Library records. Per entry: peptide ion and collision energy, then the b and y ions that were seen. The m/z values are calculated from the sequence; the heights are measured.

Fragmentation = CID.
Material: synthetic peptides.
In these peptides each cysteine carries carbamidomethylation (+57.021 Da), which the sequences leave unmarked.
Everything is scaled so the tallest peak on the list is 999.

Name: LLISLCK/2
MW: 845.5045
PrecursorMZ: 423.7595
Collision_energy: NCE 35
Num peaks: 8
227.175 410 b2
307.143 20 y2
310.675 30 y5++
340.259 80 b3
507.260 230 y4
620.344 999 y5
700.406 10 b6
733.428 30 y6

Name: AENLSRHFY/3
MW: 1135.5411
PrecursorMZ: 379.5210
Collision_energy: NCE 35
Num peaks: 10
182.081 20 y1
201.087 100 b2
329.150 30 y2
355.174 20 y5++
404.707 30 b7++
411.716 40 y6++
468.738 999 y7++
478.241 40 b8++
533.259 290 y8++
709.342 10 y5

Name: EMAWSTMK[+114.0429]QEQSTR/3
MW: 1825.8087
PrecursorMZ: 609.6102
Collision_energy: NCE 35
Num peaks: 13
261.090 10 b2
276.167 10 y2
363.199 50 y3
374.683 40 y6++
491.257 90 y4
495.752 110 y7++
518.207 10 b4
561.272 80 y8++
620.300 90 y5
655.312 999 y10++
706.286 10 b6
748.358 290 y6
783.870 130 y12++

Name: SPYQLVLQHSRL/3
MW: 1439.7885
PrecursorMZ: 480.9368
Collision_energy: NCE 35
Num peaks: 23
185.092 121 b2
256.651 69 y4++
288.203 34 y2
320.680 52 y5++
348.155 86 b3
375.235 189 y3
377.222 293 y6++
426.756 293 y7++
483.298 52 y8++
512.294 396 y4
533.788 52 b9++
547.327 362 y9++
577.304 17 b10++
589.298 172 b5
628.859 999 y10++
640.353 172 y5
655.354 34 b11++
677.385 138 y11++
688.366 138 b6
753.437 121 y6
801.451 52 b7
852.505 34 y7
965.589 34 y8

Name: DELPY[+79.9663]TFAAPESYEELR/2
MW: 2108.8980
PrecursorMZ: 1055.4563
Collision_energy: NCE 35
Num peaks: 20
546.288 10 y4
698.243 10 b5
709.352 20 y5
796.384 30 y6
799.291 20 b6
876.879 999 y14++
925.426 10 y7
933.422 170 y15++
946.359 40 b7
997.943 20 y16++
1017.396 130 b8
1022.479 669 y8
1088.434 240 b9
1093.516 220 y9
1164.553 90 y10
1311.622 60 y11
1314.529 10 b11
1412.669 40 y12
1752.752 40 y14
1935.794 10 b16

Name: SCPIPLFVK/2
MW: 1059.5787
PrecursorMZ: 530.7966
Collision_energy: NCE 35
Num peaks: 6
248.070 320 b2
407.265 60 y7++
458.207 30 b4
603.386 50 y5
813.523 999 y7
815.412 20 b7

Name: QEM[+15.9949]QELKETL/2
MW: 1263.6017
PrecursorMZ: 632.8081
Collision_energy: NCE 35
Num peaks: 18
233.150 227 y2
258.108 91 b2
362.192 91 y3
405.144 91 b3
490.287 636 y4
504.258 136 y8++
516.737 363 b8++
533.202 91 b4
567.261 999 b9++
568.779 136 y9++
603.371 363 y5
662.245 91 b5
732.414 136 y6
775.329 363 b6
860.472 45 y7
903.424 91 b7
1007.508 91 y8
1032.467 182 b8

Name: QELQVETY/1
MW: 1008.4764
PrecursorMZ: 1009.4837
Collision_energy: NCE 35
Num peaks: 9
371.193 272 b3
412.171 30 y3
499.251 303 b4
511.240 61 y4
598.320 590 b5
639.298 212 y5
727.362 833 b6
752.383 227 y6
828.410 999 b7

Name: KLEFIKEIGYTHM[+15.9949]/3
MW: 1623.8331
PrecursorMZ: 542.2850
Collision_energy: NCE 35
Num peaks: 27
166.053 50 y1
242.186 30 b2
303.112 80 y2
312.626 10 y5++
369.168 40 y6++
371.229 110 b3
404.160 140 y3
433.689 10 y7++
444.763 150 b7++
497.737 100 y8++
501.305 260 b8++
518.297 50 b4
554.279 30 y9++
567.223 110 y4
611.348 20 b10++
624.245 609 y5
627.813 100 y10++
631.381 310 b5
661.871 20 b11++
692.334 549 y11++
730.401 490 b12++
737.329 250 y6
748.876 999 y12++
759.476 150 b6
866.371 120 y7
888.519 40 b7
994.466 30 y8

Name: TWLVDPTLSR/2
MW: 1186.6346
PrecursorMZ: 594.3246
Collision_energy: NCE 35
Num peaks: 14
262.151 20 y2
288.134 549 b2
401.218 340 b3
450.761 30 y8++
500.287 240 b4
543.801 20 y9++
573.336 290 y5
615.314 140 b5
688.362 589 y6
712.366 290 b6
787.431 629 y7
900.515 999 y8
926.498 30 b8
1013.530 10 b9

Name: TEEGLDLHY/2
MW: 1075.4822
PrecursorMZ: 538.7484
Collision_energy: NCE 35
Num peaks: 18
182.081 10 y1
231.098 480 b2
319.140 70 y2
360.140 140 b3
417.162 60 b4
423.703 30 y7++
432.224 180 y3
448.211 70 b8++
488.225 40 y8++
530.246 350 b5
547.251 190 y4
645.273 100 b6
660.335 90 y5
717.357 420 y6
758.357 30 b7
846.399 999 y7
895.416 30 b8
975.442 10 y8

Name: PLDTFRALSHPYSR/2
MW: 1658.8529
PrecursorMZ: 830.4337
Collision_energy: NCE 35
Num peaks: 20
326.171 20 b3
522.267 180 y4
543.794 20 y9++
569.804 20 b10++
617.328 40 y10++
618.330 20 b11++
659.326 180 y5
667.852 999 y11++
699.862 30 b12++
725.365 100 y12++
730.388 70 b6
743.378 30 b13++
746.358 100 y6
781.907 30 y13++
801.425 70 b7
859.442 70 y7
914.509 40 b8
930.479 160 y8
1001.541 40 b9
1138.600 240 b10

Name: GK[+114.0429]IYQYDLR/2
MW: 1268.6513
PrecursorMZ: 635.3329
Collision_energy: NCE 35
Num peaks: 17
288.203 549 y2
288.661 50 b4++
300.167 200 b2
403.230 130 y3
413.251 500 b3
429.211 220 y6++
548.277 20 b8++
566.293 320 y4
576.314 200 b4
606.822 220 y8++
694.352 310 y5
704.373 180 b5
857.415 999 y6
867.436 90 b6
970.499 709 y7
982.463 470 b7
1095.547 80 b8

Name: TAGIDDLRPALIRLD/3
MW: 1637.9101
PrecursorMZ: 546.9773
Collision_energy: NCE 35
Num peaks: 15
173.092 30 b2
230.114 20 b3
315.203 30 y5++
343.198 20 b4
399.248 10 y7++
421.722 10 b8++
477.298 10 y8++
533.840 70 y9++
573.251 20 b6
591.354 20 y10++
648.867 180 y11++
705.409 30 y12++
733.920 999 y13++
769.438 40 y14++
797.488 20 y7